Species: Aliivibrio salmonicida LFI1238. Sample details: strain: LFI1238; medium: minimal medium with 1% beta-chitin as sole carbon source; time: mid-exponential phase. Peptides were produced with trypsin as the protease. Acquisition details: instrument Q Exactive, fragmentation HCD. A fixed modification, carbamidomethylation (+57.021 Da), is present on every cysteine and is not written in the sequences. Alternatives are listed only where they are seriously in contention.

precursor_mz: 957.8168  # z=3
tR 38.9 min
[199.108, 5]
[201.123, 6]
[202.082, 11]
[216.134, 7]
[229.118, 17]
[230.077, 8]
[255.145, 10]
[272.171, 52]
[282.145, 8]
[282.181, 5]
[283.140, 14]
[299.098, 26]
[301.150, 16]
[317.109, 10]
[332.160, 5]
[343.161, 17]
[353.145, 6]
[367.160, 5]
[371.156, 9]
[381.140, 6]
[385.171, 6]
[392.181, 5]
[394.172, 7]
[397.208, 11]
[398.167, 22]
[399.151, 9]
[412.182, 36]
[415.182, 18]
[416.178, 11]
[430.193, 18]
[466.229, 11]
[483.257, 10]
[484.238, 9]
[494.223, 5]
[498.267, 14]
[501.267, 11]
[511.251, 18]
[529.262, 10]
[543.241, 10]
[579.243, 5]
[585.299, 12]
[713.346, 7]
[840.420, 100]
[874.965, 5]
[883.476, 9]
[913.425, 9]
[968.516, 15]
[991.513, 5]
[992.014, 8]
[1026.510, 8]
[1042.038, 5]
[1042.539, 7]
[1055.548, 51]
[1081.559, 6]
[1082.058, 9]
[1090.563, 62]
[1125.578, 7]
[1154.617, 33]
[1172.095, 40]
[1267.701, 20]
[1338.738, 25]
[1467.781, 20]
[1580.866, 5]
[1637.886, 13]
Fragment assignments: 272.171 y2 +PR; 498.267 y4 +PE; 585.299 y5 +S; 840.420 y8 +PSA; 968.516 y9 +K; 1055.548 y10 +S; 1154.617 y11 +V; 1267.701 y12 +L; 1338.738 y13 +A; 1467.781 y14 +E; 1580.866 y15 +L; 1637.886 y16 +G; 883.476 y17^2+ +Q; 991.513 y19^2+ +TD; 1042.038 y20^2+ +T; 1090.563 y21^2+ +P; 1172.095 y22^2+ +Y; 229.118 b2 +LD; 343.161 b3 +N; 430.193 b4 +S; 529.262 b5 +V; 255.145 y2-17; 874.965 y17-17^2+; 1081.559 y21-18^2+; 1082.058 y21-17^2+; 412.182 b4-18; 511.251 b5-18; 201.123 a2; 501.267 a5; 199.108 PT internal; 202.082 NS internal; 216.134 SK internal; 230.077 DN internal; 283.140 NSV-18 internal; 299.098 DNS-18 internal; 301.150 NSV internal; 317.109 DNS internal; 385.171 ASPE internal; 415.182 PTTD internal; 416.178 DNSV internal; 543.241 PTTDQ internal; 992.014 y19^2+ 13C; 1042.539 y20^2+ 13C
Best match: LDNSVYPTTDQGLEALVSKPSASPEPR
Reliability: very high, 99%
Other contenders: nothing close
Error: -0.4 ppm | Intensity explained: 82% | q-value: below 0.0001 | Protein: Type II secretion system core protein G (epsG, B6EGP0) | Location: 64-90 | Species: Aliivibrio salmonicida | Precursor neutral mass: 2870.429 Da | Order taken from the database: L1-D2, T9-D10, P20-A22, P24-E25, P26-R27